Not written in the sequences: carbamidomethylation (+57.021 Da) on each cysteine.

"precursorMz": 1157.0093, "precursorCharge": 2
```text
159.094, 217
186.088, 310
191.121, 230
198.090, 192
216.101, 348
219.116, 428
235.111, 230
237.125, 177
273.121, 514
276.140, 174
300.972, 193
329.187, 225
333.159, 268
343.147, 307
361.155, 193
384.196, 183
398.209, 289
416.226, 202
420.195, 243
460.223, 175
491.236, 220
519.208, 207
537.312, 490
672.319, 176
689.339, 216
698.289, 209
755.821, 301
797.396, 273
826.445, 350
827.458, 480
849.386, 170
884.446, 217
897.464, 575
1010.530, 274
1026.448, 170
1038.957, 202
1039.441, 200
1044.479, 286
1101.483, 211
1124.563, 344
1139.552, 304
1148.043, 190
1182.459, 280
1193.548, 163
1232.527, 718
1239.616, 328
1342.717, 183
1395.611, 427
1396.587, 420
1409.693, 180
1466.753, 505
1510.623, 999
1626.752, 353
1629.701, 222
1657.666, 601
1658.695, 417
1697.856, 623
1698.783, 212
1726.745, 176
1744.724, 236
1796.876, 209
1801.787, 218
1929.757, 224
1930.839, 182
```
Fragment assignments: [(198.09, "b2-18"), (216.10, "b2"), (219.12, "y2-18"), (237.13, "y2"), (273.12, "int. SGQ"), (329.19, "b3"), (333.16, "int. GQF"), (384.20, "y3"), (398.21, "b4-18"), (698.29, "b12^2"), (755.82, "b13^2"), (797.40, "b7"), (884.45, "b8"), (1026.45, "b9-18"), (1038.96, "b18^2"), (1044.48, "b9"), (1101.48, "b10"), (1232.53, "b11"), (1395.61, "b12"), (1510.62, "b13"), (1629.70, "a14"), (1657.67, "b14"), (1726.75, "b15-18"), (1744.72, "b15"), (1929.76, "b17")]
Best candidate: NTLSLMHSCGMYDFSGQFAF (confidence 99%)
Mods: only the fixed ones | Molecular formula: C102H145N25O31S3 | Calculated mass: 2311.9700 Da | Mass error: +14.7 ppm | Intensity explained: 43% | Bonds covered: 13 of 19 | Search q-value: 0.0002 | Neutral mass: 2312.004 Da

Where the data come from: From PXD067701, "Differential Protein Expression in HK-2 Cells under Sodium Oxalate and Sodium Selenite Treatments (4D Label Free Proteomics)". Origin (species): Homo sapiens. The sample: strain: HK-2; material: cells. Proteolytic enzyme: trypsin. Spectra from Q Exactive, fragmentation method HCD.